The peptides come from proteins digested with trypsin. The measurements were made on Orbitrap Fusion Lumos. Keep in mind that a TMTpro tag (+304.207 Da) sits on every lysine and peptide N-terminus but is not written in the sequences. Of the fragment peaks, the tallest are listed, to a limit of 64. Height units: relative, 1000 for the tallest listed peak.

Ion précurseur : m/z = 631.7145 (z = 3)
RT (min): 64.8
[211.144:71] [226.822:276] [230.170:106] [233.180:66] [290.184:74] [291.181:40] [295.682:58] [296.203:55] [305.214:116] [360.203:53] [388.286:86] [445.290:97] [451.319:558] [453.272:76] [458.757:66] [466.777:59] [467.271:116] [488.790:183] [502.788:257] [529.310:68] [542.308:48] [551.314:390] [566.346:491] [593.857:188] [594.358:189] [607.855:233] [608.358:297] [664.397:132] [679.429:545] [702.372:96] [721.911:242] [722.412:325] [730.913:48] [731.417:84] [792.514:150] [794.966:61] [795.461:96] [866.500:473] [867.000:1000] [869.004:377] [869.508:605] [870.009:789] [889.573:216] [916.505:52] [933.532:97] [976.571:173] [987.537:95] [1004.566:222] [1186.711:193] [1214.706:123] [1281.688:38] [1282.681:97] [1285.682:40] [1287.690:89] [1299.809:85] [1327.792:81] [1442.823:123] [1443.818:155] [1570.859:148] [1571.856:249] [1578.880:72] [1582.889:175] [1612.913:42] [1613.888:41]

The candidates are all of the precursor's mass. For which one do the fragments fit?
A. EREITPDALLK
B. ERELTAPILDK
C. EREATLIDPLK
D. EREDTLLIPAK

Option B: ERELTAPILDK.

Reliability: very high, 99%
Fragment annotation: 451.32 is y1; 566.35 is y2; 679.43 is y3; 792.51 is y4; 889.57 is y5; 445.29 is y5++; 295.68 is b2++; 360.20 is b3++; 933.53 is b5; 467.27 is b5++; 1004.57 is b6; 502.79 is b6++; 551.31 is b7++; 1214.71 is b8; 607.86 is b8++; 1327.79 is b9; 664.40 is b9++; 1442.82 is b10; 721.91 is b10++; 702.37 is b3-NH3; 916.51 is b5-NH3; 458.76 is b5-NH3++; 987.54 is b6-NH3; 542.31 is b7-H2O++; 976.57 is a6; 1186.71 is a8; 305.21 is tag ion; 608.36 is b8++ M+1; 722.41 is b10++ M+1; 1443.82 is b10 M+1